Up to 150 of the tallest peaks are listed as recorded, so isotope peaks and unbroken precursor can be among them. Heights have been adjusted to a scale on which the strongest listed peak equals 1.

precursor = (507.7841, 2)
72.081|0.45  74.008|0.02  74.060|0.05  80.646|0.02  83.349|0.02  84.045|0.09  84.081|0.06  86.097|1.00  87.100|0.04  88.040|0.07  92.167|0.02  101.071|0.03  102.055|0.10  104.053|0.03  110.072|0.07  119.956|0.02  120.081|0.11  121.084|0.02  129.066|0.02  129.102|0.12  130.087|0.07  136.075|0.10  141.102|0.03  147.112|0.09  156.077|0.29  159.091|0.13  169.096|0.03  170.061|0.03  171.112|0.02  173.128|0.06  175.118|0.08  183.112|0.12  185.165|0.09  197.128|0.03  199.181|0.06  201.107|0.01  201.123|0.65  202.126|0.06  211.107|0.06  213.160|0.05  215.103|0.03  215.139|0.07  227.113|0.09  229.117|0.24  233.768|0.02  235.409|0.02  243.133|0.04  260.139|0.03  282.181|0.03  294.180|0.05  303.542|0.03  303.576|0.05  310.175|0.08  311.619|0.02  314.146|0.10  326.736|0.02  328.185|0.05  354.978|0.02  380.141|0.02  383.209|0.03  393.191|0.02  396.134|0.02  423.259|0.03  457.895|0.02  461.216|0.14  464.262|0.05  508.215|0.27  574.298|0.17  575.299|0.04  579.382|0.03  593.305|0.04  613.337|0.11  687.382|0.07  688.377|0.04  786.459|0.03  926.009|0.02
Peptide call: EVVILFSAH, 0.99
Intensity explained: 63%; Cleavages seen: 7 of 8; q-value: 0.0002; Source protein: Ferrochelatase, mitochondrial (FECH, P22600); Residues: 248-256; Species: Bos taurus; Specificity: one end was not made by the enzyme; Order not fixed by the main ion series: E1-V2
Assignments: imm(L/I) (86.097), a2 (201.123), imm(V) (72.081), y1 (156.077), b2 (229.117), y5 (574.298), y4 (461.216), imm(F) (120.081), a1 (102.055), y3 (314.146), y2 (227.113), int VI-CO (185.165), imm(E-H2O) (84.045), b3-H2O (310.175), y6 (687.382), imm(H) (110.072), a2 iso1 (202.126), b2-H2O (211.107), b3 (328.185), int VI (213.160), y5 iso1 (575.299), imm(L/I) iso1 (87.100), y7 (786.459), b4-H2O (423.259), imm(F) iso1 (121.084)

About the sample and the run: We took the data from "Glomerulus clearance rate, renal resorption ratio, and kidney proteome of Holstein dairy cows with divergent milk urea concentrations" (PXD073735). organism=Bos taurus. Cleaved with trypsin. Recorded on Q Exactive HF.